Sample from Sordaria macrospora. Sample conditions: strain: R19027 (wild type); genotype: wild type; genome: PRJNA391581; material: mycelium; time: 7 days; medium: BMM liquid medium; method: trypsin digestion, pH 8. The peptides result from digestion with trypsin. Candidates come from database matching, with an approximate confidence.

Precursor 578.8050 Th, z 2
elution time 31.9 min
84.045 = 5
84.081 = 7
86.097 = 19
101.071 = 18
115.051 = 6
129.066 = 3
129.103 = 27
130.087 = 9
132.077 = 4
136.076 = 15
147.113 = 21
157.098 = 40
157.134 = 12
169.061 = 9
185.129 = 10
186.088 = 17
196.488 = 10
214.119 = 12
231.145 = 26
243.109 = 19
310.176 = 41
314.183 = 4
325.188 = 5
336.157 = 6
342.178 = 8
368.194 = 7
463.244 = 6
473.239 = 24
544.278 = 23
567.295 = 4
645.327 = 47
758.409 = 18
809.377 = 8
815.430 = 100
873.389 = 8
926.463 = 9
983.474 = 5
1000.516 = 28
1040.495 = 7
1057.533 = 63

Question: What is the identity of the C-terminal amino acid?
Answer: K (lysine).

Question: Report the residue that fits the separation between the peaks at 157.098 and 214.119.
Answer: The spacing of 57.021 matches glycine (G), whose residue mass is 57.021.

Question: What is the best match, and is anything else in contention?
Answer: VGGQGLTAYYK
Confidence: 99%
Lower-ranked matches: -

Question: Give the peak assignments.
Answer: 147.113: y1 +K, 310.176: y2 +Y, 473.239: y3 +Y, 544.278: y4 +A, 645.327: y5 +T, 758.409: y6 +L, 815.430: y7 +G, 1000.516: y9 +GQ, 1057.533: y10 +G, 157.098: b2 +VG, 214.119: b3 +G, 342.178: b4 +Q, 130.087: y1-NH3, 926.463: y8-NH3, 463.244: y8-H2O^2, 983.474: y9-NH3, 1040.495: y10-NH3, 129.103: a2, 314.183: a4, 115.051: internal-GG, 186.088: internal-GQ, 243.109: internal-GGQ, 336.157: internal-TAY, 84.045: imm. Q-NH3, 84.081: imm. K-NH3, 86.097: imm. L/I, 101.071: imm. Q, 136.076: imm. Y

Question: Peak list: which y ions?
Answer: y1, y2, y3, y4, y5, y6, y7, y9 and y10.